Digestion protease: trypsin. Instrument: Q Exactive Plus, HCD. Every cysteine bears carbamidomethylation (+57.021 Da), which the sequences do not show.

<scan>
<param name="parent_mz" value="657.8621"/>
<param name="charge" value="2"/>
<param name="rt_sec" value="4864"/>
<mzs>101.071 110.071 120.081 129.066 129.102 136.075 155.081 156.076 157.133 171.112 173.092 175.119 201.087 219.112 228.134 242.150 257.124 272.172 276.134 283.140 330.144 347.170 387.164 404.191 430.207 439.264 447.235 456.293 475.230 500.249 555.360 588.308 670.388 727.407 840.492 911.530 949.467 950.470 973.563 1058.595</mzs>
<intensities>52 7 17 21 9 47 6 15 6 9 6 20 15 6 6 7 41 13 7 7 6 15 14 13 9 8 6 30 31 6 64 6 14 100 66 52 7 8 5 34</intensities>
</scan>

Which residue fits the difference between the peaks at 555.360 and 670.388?
Subtraction gives 115.028, which matches the residue mass of aspartate (D) (115.027).

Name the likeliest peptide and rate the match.
GAQFAIGDVPALR [0.99]

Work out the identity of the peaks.
ion	m/z
a2+	101.071
immonium F	120.081
b2+	129.066
int IG	171.112
y1+	175.119
int FA	219.112
int AIG	242.150
b3+	257.124
int QF	276.134
int AQF	347.170
b4-NH3+	387.164
b4+	404.191
y4-NH3+	439.264
a5+	447.235
y4+	456.293
b5+	475.230
y5+	555.360
b6+	588.308
y6+	670.388
y7+	727.407
y8+	840.492
y9+	911.530
y10+	1058.595

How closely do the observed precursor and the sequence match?
theoretical_mz=657.8619; error=+0.4 ppm.

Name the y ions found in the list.
y1, y4, y5, y6, y7, y8, y9 and y10.